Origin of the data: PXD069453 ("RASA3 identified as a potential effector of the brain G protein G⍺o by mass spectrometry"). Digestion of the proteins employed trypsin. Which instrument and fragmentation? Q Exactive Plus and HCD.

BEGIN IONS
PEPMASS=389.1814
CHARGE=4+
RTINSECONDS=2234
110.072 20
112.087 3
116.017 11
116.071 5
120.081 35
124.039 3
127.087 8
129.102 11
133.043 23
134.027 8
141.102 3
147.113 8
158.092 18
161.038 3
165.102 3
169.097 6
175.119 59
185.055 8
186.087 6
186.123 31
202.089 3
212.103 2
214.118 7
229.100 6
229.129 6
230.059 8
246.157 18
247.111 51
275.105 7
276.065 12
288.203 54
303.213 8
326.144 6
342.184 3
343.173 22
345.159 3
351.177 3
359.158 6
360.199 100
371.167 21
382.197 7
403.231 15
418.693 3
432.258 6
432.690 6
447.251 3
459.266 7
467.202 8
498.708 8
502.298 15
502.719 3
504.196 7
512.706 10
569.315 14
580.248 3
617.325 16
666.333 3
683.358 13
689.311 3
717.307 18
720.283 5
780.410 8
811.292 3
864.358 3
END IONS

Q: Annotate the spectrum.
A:
175.119  y1 +R
246.157  y2 +A
360.199  y3 +N
459.266  y4 +V
214.118  b2 +NV
351.177  b3 +H
580.248  b5 +DN
717.307  b6 +H
359.158  b6^2
432.690  b7^2 +F
512.706  b8^2 +C(cam)
158.092  y1-17
229.129  y2-17
343.173  y3-17
504.196  b8-17^2
186.123  a2
689.311  a6
186.087  internal NA
110.072  imm. H
112.087  imm. R-17
120.081  imm. F
133.043  imm. C(cam)

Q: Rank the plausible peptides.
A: NVHDNHFC(cam)AVNAR [99%]

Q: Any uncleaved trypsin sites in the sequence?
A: Missed sites: 0.